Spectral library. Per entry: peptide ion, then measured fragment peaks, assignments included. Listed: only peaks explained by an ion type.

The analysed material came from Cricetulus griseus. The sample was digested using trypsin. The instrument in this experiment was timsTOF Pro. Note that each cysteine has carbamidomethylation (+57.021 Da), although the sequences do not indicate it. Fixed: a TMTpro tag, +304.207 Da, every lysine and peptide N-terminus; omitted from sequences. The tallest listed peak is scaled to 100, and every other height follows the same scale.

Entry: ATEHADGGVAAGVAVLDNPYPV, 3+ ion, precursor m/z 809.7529
[110.074,28] "H immonium"
[136.076,13] "Y immonium"
[215.139,6] "y(2)"
[522.265,25] "b(8)^2+"
[606.332,14] "b(3)"
[743.404,10] "b(4)"
[814.437,8] "b(5)"
[919.985,5] "b(17)^2+"
[1142.567,41] "b(9)"
[1213.618,31] "b(10)"
[1284.657,48] "b(11)"
[1341.670,91] "b(12)"
[1511.773,100] "b(14)"
[1610.841,61] "b(15)"
[1838.962,23] "b(17)"
Confidence: secure

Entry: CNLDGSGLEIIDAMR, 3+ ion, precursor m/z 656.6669
[158.094,50] "y(1)-NH3"
[289.133,12] "y(2)-NH3"
[465.246,41] "b(1)"
[492.225,18] "y(4)"
[551.293,33] "a(2)"
[579.286,93] "b(2)"
[605.305,52] "y(5)"
[664.378,10] "a(3)"
[692.374,39] "b(3)"
[718.396,72] "y(6)"
[807.402,34] "b(4)"
[829.421,10] "y(7)-H2O"
[847.437,100] "y(7)"
[864.422,10] "b(5)"
[923.460,10] "a(6)"
[951.461,25] "b(6)"
[1008.475,66] "b(7)"
[1017.537,27] "y(9)"
Confidence: secure